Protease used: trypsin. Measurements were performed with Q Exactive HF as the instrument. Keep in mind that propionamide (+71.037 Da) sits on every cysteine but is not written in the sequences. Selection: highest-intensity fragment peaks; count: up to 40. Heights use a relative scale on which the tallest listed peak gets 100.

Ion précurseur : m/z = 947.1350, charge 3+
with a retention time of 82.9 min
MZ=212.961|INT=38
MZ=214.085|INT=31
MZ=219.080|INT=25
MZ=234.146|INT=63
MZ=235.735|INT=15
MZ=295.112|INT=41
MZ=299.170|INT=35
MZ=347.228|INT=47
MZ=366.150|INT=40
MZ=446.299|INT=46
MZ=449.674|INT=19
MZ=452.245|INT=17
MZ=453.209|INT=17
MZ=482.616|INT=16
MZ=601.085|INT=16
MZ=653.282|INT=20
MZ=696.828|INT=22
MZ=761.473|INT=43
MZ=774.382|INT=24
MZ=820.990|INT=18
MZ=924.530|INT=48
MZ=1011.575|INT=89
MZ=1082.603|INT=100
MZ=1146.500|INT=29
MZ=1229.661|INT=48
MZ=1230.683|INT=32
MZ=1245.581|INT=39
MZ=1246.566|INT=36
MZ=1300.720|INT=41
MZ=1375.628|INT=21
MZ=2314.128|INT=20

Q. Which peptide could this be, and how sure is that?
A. ANLSQLM(ox)ENEVFM(ox)AFASYTTIVLSK
How sure: firm, 99%

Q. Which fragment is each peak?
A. {"234.15": "y2", "347.23": "y3", "446.30": "y4", "761.47": "y7", "924.53": "y8", "1011.58": "y9", "1082.60": "y10", "1229.66": "y11", "1300.72": "y12", "299.17": "b3", "774.38": "b7", "1146.50": "b10", "1245.58": "b11", "1375.63": "b12-NH3", "219.08": "internal M(ox)A", "295.11": "internal FM(ox)", "366.15": "internal FM(ox)A"}

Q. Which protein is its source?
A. Microsomal glutathione S-transferase 1 (MGST1, Q64L89), residues 2 to 26.